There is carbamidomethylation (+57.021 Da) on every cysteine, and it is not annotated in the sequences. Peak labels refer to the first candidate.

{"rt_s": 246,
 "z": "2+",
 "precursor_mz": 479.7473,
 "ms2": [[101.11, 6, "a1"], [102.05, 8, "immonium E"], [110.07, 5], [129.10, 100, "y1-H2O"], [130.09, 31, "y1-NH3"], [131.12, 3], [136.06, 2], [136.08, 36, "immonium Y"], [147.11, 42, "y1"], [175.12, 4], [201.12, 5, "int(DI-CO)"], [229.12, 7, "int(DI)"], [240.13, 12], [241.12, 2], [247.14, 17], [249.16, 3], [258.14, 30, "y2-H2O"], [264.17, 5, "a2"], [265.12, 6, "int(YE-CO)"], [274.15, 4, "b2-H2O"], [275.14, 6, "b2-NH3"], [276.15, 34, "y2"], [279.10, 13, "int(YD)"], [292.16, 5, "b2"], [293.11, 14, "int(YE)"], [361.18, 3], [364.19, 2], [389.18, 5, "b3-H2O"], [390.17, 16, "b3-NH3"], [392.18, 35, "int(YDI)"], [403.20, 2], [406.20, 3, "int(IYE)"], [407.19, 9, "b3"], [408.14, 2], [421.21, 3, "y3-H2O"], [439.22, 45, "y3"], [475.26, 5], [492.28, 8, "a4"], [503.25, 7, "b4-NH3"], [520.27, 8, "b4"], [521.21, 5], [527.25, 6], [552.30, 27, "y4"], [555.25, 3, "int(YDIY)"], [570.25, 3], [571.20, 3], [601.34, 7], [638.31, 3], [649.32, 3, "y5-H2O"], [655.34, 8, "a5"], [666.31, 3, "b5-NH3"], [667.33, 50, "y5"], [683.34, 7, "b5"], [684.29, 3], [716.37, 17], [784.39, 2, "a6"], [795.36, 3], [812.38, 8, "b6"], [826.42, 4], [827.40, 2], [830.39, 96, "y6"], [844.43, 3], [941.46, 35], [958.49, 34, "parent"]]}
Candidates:
1) KYDIYEK - 80%
2) KYDLYEK - 20%
Measured neutral mass: 957.480 Da

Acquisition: Protease used: trypsin. Instrument | Orbitrap Fusion Lumos.